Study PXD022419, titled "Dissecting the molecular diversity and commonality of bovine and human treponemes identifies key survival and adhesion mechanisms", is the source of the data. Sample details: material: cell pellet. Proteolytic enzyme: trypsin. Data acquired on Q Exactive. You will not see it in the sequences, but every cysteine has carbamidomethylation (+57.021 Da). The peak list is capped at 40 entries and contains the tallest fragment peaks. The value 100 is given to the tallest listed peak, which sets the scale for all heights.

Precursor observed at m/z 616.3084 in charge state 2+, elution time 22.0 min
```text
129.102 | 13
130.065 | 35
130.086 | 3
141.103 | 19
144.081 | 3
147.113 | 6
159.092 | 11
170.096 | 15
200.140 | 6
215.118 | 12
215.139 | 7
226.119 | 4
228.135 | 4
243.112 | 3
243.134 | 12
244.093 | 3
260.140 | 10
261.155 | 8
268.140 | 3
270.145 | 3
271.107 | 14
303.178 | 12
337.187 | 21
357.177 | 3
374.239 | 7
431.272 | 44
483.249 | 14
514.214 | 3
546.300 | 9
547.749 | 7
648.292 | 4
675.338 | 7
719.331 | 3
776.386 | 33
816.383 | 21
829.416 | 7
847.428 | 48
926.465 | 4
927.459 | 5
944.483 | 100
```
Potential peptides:
1. WTPATEDQRK (0.99)
Elemental formula: C53H82N16O18
Monoisotopic mass: 1230.5993 Da
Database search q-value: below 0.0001
Source protein: NAD nucleotidase (nadN, A0AAE6ISJ6)
Neutral mass: 1230.602 Da
Residues the ladder does not order: W1-T2, Q8-R9
Ion assignments: 129.102 y1-H2O, 130.086 y1-NH3, 147.113 y1, 159.092 W immonium, 244.093 internal DQ, 260.140 a2, 270.145 internal TPA, 431.272 y3, 514.214 internal PATED, 546.300 y4, 675.338 y5, 776.386 y6, 829.416 y7-H2O, 847.428 y7, 926.465 y8-H2O, 927.459 y8-NH3, 944.483 y8